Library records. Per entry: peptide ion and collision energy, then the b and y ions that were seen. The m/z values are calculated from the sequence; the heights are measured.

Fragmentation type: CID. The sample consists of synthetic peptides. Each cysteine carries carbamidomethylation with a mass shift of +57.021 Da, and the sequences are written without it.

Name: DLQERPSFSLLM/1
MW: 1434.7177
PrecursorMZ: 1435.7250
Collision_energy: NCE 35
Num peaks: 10
642.321 5 b5
794.412 3 y7
950.513 16 y8
973.474 1 b8
1060.506 2 b9
1079.555 2 y9
1173.590 3 b10
1207.614 2 y10
1286.674 10 b11
1320.698 100 y11

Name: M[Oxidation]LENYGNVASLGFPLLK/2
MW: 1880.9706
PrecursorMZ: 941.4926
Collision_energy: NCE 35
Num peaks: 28
373.281 3 y3
390.169 14 b3
470.334 99 y4
504.212 12 b4
617.402 24 y5
667.276 45 b5
674.424 100 y6
689.890 3 y13 2+
724.297 6 b6
746.912 2 y14 2+
787.508 40 y7
811.433 15 y15 2+
838.340 11 b7
874.540 76 y8
945.577 10 y9
1008.445 18 b9
1044.645 26 y10
1095.478 13 b10
1158.688 18 y11
1208.562 29 b11
1215.710 88 y12
1265.583 12 b12
1378.773 32 y13
1412.651 43 b13
1492.816 29 y14
1621.858 8 y15
1622.788 14 b15
1735.872 6 b16

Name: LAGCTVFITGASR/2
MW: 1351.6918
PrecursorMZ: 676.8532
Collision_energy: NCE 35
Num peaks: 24
242.150 1 b3
262.151 4 y2
333.188 3 y3
390.210 24 y4
402.181 6 b4
491.257 45 y5
503.228 4 b5
556.282 5 y10 2+
584.793 25 y11 2+
602.297 21 b6
604.341 31 y6
620.311 4 y12 2+
749.365 9 b7
751.410 100 y7
850.478 32 y8
862.449 14 b8
951.526 33 y9
963.497 7 b9
1020.518 2 b10
1091.555 3 b11
1111.556 4 y10
1168.578 18 y11
1178.587 2 b12
1239.615 2 y12

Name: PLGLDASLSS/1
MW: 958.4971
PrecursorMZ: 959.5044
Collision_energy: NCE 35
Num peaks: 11
381.250 11 b4
393.198 14 y4
464.235 9 y5
496.277 95 b5
567.314 28 b6
654.346 31 b7
692.346 3 y7
749.368 100 y8
767.430 58 b8
854.462 78 b9
862.452 13 y9

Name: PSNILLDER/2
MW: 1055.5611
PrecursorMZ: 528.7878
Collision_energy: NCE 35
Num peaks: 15
175.119 9 y1
185.092 6 b2
299.135 23 b3
304.162 100 y2
412.219 35 b4
419.188 23 y3
480.261 4 y8 2+
532.273 3 y4
638.387 11 b6
645.357 88 y5
753.414 48 b7
758.441 16 y6
872.484 27 y7
882.457 2 b8
959.516 16 y8

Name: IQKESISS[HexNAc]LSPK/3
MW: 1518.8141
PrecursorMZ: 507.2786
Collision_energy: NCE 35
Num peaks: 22
242.150 18 b2
244.166 8 y2
331.198 12 y3
350.205 11 b6 2+
370.245 6 b3
393.721 2 b7 2+
411.216 5 y6 2+
444.282 6 y4
467.758 4 y7 2+
499.287 34 b4
538.777 24 b8 2+
586.320 5 b5
595.319 3 b9 2+
638.835 1 b10 2+
639.843 100 y10 2+
687.362 2 b11 2+
699.404 9 b6
703.872 15 y11 2+
734.393 4 y5
786.436 2 b7
821.425 15 y6
1076.547 6 b8

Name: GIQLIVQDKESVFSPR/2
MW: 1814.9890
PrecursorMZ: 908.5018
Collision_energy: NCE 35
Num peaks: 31
272.172 3 y2
299.171 15 b3
359.204 9 y3
412.255 19 b4
506.272 13 y4
525.340 15 b5
596.801 3 y10 2+
605.341 8 y5
606.335 3 b11 2+
624.408 10 b6
646.336 9 y11 2+
692.373 31 y6
702.878 11 y12 2+
752.466 3 b7
759.420 18 y13 2+
821.415 27 y7
823.449 15 y14 2+
867.493 5 b8
879.991 8 y15 2+
949.510 47 y8
995.588 2 b9
1064.537 42 y9
1124.631 12 b10
1192.596 62 y10
1211.663 4 b11
1291.664 100 y11
1310.731 5 b12
1404.748 26 y12
1457.800 6 b13
1517.832 9 y13
1544.832 5 b14

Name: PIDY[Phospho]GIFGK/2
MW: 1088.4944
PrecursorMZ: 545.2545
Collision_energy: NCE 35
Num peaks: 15
204.134 9 y2
211.144 10 b2
326.171 12 b3
351.203 18 y3
464.287 2 y4
496.728 6 y8 2+
521.308 7 y5
569.201 4 b4
626.222 7 b5
739.306 12 b6
764.338 18 y6
879.365 100 y7
886.375 8 b7
943.396 3 b8
992.449 20 y8

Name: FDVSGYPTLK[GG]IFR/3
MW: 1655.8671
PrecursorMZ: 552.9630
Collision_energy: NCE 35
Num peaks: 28
175.119 4 y1
218.139 2 y3 2+
263.103 33 b2
322.187 10 y2
339.208 8 y4 2+
362.171 12 b3
395.750 5 y5 2+
435.271 16 y3
446.274 3 y6 2+
449.203 7 b4
494.801 70 y7 2+
506.225 6 b5
576.332 8 y8 2+
604.843 41 y9 2+
611.809 3 b10 2+
648.359 76 y10 2+
668.351 2 b11 2+
669.288 11 b6
677.409 20 y4
697.893 100 y11 2+
741.885 2 b12 2+
755.407 25 y12 2+
766.341 1 b7
790.493 6 y5
867.388 3 b8
891.541 3 y6
980.472 2 b9
988.594 10 y7

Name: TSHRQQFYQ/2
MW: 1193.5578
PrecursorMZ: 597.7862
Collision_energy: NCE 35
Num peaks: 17
310.140 12 y2
326.146 2 b3
369.686 3 b6 2+
443.220 25 b7 2+
457.208 5 y3
482.247 6 b4
503.746 52 y7 2+
524.752 100 b8 2+
547.262 5 y8 2+
585.267 2 y4
610.306 4 b5
713.325 2 y5
738.364 18 b6
869.426 9 y6
885.433 26 b7
1006.485 2 y7
1048.496 13 b8

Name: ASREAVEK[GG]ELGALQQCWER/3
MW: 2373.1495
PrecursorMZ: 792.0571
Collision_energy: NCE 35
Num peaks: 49
258.132 2 b5 2+
304.162 7 y2
307.666 1 b6 2+
315.178 11 b3
325.639 3 y4 2+
372.188 10 b7 2+
389.669 4 y5 2+
444.220 9 b4
453.698 5 y6 2+
490.241 18 y3
493.257 5 b8 2+
510.240 5 y7 2+
515.257 23 b5
545.759 2 y8 2+
557.778 17 b9 2+
574.269 4 y9 2+
614.326 100 b6
630.811 14 y10 2+
642.831 16 b11 2+
650.271 39 y4
678.349 52 b12 2+
695.333 8 y11 2+
734.891 43 b13 2+
743.368 68 b7
778.330 62 y5
798.921 7 b14 2+
816.402 13 y12 2+
862.950 20 b15 2+
880.923 8 y13 2+
906.389 74 y6
930.457 3 y14 2+
942.965 18 b16 2+
965.976 11 y15 2+
985.506 16 b8
1019.473 49 y7
1030.497 6 y16 2+
1036.005 8 b17 2+
1090.510 27 y8
1100.526 23 b18 2+
1108.547 2 y17 2+
1114.549 22 b9
1147.531 66 y9
1152.063 2 y18 2+
1227.633 10 b10
1260.615 12 y10
1284.654 3 b11
1355.691 6 b12
1389.658 4 y11
1468.775 2 b13

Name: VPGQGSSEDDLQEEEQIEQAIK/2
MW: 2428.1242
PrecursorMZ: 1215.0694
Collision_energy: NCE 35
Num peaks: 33
382.208 3 b4
439.230 1 b5
459.293 11 y4
526.262 2 b6
588.335 24 y5
613.294 2 b7
701.419 15 y6
742.337 8 b8
829.478 15 y7
857.364 26 b9
952.442 2 y16 2+
958.520 29 y8
972.391 35 b10
1024.469 1 y18 2+
1085.475 75 b11
1087.563 38 y9
1088.498 21 y19 2+
1117.009 10 y20 2+
1165.535 100 y21 2+
1216.606 4 y10
1342.576 16 b13
1344.664 27 y11
1457.748 44 y12
1471.618 15 b14
1572.775 37 y13
1600.661 13 b15
1687.802 20 y14
1728.719 9 b16
1816.845 7 y15
1841.804 14 b17
1903.877 10 y16
1970.846 7 b18
1990.909 5 y17